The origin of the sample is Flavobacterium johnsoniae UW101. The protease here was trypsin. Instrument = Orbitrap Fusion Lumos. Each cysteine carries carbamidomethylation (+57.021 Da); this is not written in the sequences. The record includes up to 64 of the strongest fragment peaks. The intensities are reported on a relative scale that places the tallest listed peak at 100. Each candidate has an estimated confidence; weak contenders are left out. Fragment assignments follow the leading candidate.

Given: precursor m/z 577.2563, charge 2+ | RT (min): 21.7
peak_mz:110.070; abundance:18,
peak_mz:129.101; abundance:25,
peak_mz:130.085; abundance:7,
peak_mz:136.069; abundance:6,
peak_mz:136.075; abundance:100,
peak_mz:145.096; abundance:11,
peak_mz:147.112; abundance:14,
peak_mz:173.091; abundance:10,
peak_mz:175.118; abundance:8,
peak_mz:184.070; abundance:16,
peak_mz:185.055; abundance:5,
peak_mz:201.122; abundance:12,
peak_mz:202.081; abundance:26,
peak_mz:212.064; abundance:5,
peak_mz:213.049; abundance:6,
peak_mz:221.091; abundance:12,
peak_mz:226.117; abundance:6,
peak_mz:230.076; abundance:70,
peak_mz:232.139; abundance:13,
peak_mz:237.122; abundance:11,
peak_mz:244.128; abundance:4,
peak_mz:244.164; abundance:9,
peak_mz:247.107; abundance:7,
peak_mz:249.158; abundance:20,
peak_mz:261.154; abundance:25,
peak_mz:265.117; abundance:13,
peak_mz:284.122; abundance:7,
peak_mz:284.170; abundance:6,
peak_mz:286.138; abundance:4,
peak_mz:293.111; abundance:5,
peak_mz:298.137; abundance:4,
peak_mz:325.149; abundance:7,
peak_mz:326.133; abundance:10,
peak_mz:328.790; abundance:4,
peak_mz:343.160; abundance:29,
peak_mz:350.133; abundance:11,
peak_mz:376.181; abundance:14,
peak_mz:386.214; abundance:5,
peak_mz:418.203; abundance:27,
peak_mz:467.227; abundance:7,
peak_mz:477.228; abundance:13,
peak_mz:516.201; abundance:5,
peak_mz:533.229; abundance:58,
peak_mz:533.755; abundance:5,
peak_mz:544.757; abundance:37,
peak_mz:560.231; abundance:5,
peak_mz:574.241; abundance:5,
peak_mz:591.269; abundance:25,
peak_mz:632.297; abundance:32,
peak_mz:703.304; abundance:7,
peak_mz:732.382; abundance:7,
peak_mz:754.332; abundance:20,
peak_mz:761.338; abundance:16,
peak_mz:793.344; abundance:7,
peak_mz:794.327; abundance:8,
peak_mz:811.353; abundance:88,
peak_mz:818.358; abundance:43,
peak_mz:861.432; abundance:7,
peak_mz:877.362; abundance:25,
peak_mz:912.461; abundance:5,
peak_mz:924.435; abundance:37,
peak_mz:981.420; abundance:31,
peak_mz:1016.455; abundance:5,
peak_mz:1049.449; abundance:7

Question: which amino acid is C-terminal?
Arginine (R)

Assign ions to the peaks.
175.118 (y1); 232.139 (y2); 418.203 (y4); 533.229 (y5); 632.297 (y6); 761.338 (y7); 818.358 (y8); 981.420 (y9); 173.091 (b2); 516.201 (y5-NH3); 145.096 (a2); 286.138 (int(GEV)); 350.133 (int(YGE)); 136.075 (imm. Y)

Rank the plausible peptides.
ATYGEVN[+0.9840]GEGR (high)

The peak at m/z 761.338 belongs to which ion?
m/z 761.338 is labelled y7, which refers to the last 7 residues (EVNGEGR), charge 1+.

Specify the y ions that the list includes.
y1, y2, y4, y5, y6, y7, y8 and y9.

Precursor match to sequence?
Since the calculated m/z is 577.2596, the error works out to -5.8 ppm.